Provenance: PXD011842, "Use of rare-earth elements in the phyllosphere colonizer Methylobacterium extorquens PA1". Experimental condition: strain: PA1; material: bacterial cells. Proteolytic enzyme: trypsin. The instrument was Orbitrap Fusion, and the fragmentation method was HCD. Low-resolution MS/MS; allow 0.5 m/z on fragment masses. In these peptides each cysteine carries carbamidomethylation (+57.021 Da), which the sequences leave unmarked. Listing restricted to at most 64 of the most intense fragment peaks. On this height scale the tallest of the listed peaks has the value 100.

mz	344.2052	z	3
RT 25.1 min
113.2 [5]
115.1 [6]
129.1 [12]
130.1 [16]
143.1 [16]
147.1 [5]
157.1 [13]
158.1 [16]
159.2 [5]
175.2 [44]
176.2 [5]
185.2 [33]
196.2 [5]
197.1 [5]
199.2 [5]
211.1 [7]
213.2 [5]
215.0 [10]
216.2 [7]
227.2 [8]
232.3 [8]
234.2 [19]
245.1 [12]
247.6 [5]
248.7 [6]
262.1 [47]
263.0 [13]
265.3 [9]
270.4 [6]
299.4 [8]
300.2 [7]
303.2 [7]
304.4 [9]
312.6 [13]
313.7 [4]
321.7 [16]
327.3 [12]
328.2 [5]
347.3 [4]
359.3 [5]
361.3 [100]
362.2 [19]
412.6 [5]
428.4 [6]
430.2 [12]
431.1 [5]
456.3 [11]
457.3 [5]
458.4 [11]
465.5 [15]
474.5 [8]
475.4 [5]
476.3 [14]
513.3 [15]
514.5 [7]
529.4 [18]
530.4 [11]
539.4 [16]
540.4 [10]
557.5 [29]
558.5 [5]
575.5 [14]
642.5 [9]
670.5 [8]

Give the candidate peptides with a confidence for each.
GLRETIVSR (confidence 0.99)

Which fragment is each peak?
157.1 y1-H2O | 158.1 y1-NH3 | 175.2 y1 | 262.1 y2 | 327.3 b3 | 361.3 y3 | 362.2 y3 isotope | 456.3 b4 | 557.5 b5 | 558.5 b5 isotope | 575.5 y5 | 670.5 b6

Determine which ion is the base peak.
m/z: 361.3 | Ion: y3 | Description: the last 3 residues (VSR), charge 1+

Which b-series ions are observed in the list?
b3, b4, b5 and b6.

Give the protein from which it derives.
Oxidoreductase (BK022_00745, A0A1S1P982), residues 63 to 71; it is shared, with other genes numbering 2.